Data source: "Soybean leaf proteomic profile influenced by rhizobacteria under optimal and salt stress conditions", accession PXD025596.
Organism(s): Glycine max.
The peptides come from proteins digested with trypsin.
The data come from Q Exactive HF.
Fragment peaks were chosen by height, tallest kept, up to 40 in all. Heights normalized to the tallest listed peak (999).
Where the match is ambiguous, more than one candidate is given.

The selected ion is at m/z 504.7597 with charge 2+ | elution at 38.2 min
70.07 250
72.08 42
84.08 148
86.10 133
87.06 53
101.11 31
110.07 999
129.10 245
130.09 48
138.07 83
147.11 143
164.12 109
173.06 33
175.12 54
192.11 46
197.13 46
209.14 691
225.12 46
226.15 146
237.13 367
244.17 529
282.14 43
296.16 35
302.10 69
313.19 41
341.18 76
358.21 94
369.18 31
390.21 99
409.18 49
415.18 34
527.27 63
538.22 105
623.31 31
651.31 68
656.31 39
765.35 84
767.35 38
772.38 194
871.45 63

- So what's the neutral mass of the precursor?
  The value is 1007.505 Da, the product of (m/z − 1.00728) and 2.

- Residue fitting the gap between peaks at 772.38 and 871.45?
  The interval measures 99.07 and matches valine (V), residue mass 99.07.

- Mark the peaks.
  y1 (147.11), y2 (244.17), y3 (358.21), y7 (772.38), y8 (871.45), b2 (237.13), b4 (409.18), b5 (538.22), b6 (651.31), b7 (765.35), y1-H2O (129.10), y1-NH3 (130.09), y2-H2O (226.15), y3-NH3 (341.18), a2 (209.14), a6 (623.31), int GD (173.06), int GDE (302.10), int GDEI (415.18), immonium P (70.07), immonium V (72.08), immonium K-NH3 (84.08), immonium L/I (86.10), immonium N (87.06), immonium K (101.11), immonium H (110.07)

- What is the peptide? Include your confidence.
  #1 HVGDEINPK [99%]